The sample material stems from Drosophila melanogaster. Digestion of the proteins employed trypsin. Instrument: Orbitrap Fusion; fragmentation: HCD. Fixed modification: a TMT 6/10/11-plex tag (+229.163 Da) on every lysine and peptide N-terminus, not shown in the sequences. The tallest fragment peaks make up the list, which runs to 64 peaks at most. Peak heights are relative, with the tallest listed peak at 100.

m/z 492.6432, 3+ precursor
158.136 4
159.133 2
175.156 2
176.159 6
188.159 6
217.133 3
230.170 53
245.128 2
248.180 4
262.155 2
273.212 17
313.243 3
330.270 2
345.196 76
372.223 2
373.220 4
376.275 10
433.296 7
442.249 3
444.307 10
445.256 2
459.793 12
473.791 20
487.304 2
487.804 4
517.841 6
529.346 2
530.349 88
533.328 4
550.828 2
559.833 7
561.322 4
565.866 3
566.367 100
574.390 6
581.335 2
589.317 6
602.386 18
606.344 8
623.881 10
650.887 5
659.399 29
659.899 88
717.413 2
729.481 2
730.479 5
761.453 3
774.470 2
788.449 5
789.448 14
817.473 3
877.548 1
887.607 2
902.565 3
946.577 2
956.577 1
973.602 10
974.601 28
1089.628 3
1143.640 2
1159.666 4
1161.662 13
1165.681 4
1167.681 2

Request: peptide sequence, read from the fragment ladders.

The uncharged mass of the precursor at m/z 492.6432 (3+) is 1474.908 Da.

We read the y series from the C-terminus, starting from water plus a proton (19.018):
y1 376.275: +357.257 = K(+229.16)
y2 433.296: +57.021 = G
y3 530.349: +97.053 = P
y4 887.607: +357.258 = K(+229.16)
What is left from the last y ion to MH+: 588.31 = residues not identified by this step

b series, N-terminal residue first, counted from a proton (1.007):
b1 345.196: +344.189 = D with the terminal +229.16
b2 442.249: +97.053 = P
b3 589.317: +147.068 = F
b4 946.577: +357.260 = K(+229.16)
What remains between the final b ion and the whole peptide (MH+, less water)? 511.33 = residues not identified by this step

DPFKPGK is the matched peptide, and its calculated mass is 1474.912 Da.

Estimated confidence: 99%
Peaks accounted for: 566.367: y6++ | 530.349: y3+ | 345.196: b1+ | 230.170: cleaved tag | 473.791: b4++ | 602.386: internal PFK | 376.275: y1+ | 444.307: y4++ | 433.296: y2+ | 589.317: b3+ | 517.841: y5++ | 561.322: a3+ | 217.133: internal PF-CO | 442.249: b2+ | 887.607: y4+ | 946.577: b4+ | 245.128: internal PF | 550.828: b6++